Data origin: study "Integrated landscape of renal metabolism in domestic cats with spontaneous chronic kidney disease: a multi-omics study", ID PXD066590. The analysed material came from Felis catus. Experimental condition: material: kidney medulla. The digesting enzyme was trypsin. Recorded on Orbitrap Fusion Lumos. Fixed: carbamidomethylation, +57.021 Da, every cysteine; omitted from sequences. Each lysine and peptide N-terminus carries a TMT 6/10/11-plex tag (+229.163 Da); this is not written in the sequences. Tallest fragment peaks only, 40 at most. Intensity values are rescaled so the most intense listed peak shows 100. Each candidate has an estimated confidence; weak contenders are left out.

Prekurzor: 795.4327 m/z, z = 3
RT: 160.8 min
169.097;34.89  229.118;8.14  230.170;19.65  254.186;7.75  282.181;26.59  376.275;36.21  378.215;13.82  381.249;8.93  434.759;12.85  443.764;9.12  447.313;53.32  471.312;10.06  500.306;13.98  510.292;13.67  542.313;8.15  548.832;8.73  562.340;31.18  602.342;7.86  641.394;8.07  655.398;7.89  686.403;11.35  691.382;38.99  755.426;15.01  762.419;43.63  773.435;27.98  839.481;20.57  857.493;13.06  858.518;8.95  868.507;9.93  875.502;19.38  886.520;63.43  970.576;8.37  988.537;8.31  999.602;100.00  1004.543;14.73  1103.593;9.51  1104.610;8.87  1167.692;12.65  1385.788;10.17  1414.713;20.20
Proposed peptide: NPTLTTIPDVDCLLWAIGR - 0.90
Elemental formula: C104[13C]4H175N26[15N]O31S; Mass error: -0.4 ppm; Explained intensity: 14%; Bonds covered: 6 of 18; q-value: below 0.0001; Stretches of unproven order: N1-T3, P8-D11, C12-L14, W15-R19
Ions assigned: b6-H2O at 839.48, y12 at 1414.71, whole tag at 230.17, b6 at 857.49, b7 at 970.58, y8 at 988.54, b3 at 542.31, b4 at 655.40, y5 at 602.34
Probably co-isolated: QLSQSLLPAIVELAEDAK [z=3] - y1 at 376.28, y2 at 447.31, b2 at 471.31, y3 at 562.34, b4 at 686.40, y4 at 691.38, y5 at 762.42, b5 at 773.44, y6 at 875.50, b6 at 886.52, b7 at 999.60, y7 at 1004.54, b9 at 1167.69